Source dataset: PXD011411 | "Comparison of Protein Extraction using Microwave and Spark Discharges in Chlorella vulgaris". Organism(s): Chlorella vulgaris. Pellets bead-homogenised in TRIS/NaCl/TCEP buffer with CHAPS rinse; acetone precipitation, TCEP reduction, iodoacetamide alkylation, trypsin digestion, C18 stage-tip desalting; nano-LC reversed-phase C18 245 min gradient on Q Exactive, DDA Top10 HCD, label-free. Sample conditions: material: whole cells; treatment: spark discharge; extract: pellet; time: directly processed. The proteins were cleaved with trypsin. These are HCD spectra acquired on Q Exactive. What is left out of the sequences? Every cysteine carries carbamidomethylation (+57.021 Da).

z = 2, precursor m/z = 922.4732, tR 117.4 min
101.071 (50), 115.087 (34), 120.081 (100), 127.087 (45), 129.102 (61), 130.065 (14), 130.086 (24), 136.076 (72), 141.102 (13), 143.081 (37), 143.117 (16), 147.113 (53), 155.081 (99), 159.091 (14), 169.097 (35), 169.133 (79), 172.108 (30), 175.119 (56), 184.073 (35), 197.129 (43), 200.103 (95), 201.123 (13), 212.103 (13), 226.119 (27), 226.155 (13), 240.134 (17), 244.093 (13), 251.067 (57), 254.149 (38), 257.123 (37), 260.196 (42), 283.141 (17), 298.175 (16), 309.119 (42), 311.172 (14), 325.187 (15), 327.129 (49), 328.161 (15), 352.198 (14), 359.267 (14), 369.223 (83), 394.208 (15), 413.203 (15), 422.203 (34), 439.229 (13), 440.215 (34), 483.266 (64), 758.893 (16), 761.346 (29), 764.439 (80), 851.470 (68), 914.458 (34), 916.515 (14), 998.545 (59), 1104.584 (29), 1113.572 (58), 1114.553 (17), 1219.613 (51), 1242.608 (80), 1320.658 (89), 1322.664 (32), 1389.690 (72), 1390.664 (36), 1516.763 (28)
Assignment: AAGAGPVTDSTWEELVLK - 0.99
Formula: C82H130N20O28; Theoretical neutral mass: 1842.9363 Da; Bond coverage: 10 of 17; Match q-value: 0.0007; Residues the ladder does not order: A4-G5, P6-V7, S10-T11, W12-L15
Fragment assignments:
m/z 147.113: y1
m/z 260.196: y2
m/z 359.267: y3
m/z 916.515: y7
m/z 1104.584: y9
m/z 1219.613: y10
m/z 1320.658: y11
m/z 1516.763: y13
m/z 758.893: y13^2
m/z 143.081: b2
m/z 200.103: b3
m/z 328.161: b5
m/z 129.102: y1-H2O
m/z 130.086: y1-NH3
m/z 115.087: a2
m/z 172.108: a3
m/z 226.119: int. AGP
m/z 254.149: int. GPV
m/z 257.123: int. AGAG
m/z 283.141: int. GAGP
m/z 298.175: int. PVT
m/z 325.187: int. AGPV
m/z 413.203: int. PVTD
m/z 159.091: immonium W